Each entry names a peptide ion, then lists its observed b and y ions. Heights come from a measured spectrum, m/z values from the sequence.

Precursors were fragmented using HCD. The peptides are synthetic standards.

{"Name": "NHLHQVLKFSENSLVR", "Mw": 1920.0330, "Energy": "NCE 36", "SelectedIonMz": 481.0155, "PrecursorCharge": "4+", "mzs": [175.12,251.63,252.11,274.19,315.66,365.19,387.27,421.74,445.24,474.30,502.25,540.30,588.35,630.31,710.40,729.38,804.42,842.46,951.49,1079.58], "intensities": [88,15,52,95,21,70,72,7,30,100,42,6,61,26,5,23,32,19,37,6], "annotation": ["y1","b4++","b2","y2","b5++","b3","y3","b7++","b11+++","y4","b4","y9++","y5","b5","y12++","b6","y7","b7","y8","y9"]}

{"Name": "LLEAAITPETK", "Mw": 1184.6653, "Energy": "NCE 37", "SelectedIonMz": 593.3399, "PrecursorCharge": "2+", "mzs": [147.11,227.18,248.16,356.22,377.20,427.26,474.26,498.29,575.30,688.39,759.42,830.46,959.50,1072.59], "intensities": [3,38,33,8,4,2,100,2,32,9,12,14,12,1], "annotation": ["y1","b2","y2","b3","y3","b4","y4","b5","y5","y6","y7","y8","y9","y10"]}

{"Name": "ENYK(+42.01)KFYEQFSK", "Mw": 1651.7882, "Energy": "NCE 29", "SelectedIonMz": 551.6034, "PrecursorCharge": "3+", "mzs": [147.11,234.14,244.09,381.21,474.73,509.27,538.77,623.83,638.31,705.36,753.85,762.38,801.38,948.45,1076.54], "intensities": [24,22,14,37,5,47,75,90,100,69,5,22,76,48,8], "annotation": ["y1","y2","b2","y3","y7++","y4","y8++","y9++","y5","b5","b11++","y11++","y6","y7","y8"]}

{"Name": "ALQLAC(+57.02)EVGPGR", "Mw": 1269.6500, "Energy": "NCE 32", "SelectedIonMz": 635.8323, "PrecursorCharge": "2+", "mzs": [175.12,185.13,313.19,329.19,386.21,387.68,426.27,485.28,497.31,543.77,614.33,774.36,845.39,958.48,1086.54], "intensities": [4,25,54,15,46,3,7,22,4,3,18,64,100,82,21], "annotation": ["y1","b2","b3","y3","y4","y7++","b4","y5","b5","y10++","y6","y7","y8","y9","y10"]}

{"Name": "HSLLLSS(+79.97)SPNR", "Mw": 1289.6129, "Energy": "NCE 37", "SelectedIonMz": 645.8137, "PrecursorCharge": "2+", "mzs": [175.12,225.10,338.18,386.21,451.27,473.25,564.35], "intensities": [34,100,32,20,14,8,4], "annotation": ["y1","b2","b3","y3","b4","y4","b5"]}